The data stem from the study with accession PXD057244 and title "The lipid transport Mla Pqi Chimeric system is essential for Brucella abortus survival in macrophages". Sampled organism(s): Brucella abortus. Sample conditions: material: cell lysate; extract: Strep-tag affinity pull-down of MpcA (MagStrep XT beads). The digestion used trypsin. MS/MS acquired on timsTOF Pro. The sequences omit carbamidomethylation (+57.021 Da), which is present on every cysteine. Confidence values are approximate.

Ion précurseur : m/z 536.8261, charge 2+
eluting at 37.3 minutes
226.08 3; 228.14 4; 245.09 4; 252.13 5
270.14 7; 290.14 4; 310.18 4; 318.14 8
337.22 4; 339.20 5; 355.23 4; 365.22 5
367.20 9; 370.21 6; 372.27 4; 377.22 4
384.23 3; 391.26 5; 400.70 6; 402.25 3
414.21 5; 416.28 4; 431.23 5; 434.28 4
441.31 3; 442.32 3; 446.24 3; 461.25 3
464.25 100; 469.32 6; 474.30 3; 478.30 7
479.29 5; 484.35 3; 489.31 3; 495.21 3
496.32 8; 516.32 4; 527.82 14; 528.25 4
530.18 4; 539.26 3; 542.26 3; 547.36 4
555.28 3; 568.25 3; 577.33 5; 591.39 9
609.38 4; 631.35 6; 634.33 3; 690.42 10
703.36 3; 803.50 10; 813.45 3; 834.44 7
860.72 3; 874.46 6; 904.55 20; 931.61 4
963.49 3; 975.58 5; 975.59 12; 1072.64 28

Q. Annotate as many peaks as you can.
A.
310.18  y2+ +YK
367.20  y3+ +G
464.25  y4+ +P
577.33  y5+ +I
690.42  y6+ +L
803.50  y7+ +L
402.25  y7++
904.55  y8+ +T
975.59  y9+ +A
270.14  b3+ +PAT
496.32  b5+ +LL
446.24  y4-H2O+
479.29  y9-H2O++
252.13  b3-H2O+
365.22  b4-H2O+
478.30  b5-H2O+
591.39  b6-H2O+
527.82  precursor-H2O++
1072.64  precursor+
318.14  int. PGY
431.23  int. IPGY
441.31  int. TLLI

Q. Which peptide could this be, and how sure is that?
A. {"PATLLIPGYK": 0.99}

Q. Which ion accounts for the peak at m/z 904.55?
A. m/z 904.55 is assigned as y8+, that is, the last 8 residues (TLLIPGYK), charge 1+.

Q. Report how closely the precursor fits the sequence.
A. Compared with the calculated m/z (536.8237), the error amounts to +4.5 ppm.

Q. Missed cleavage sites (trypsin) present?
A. None present.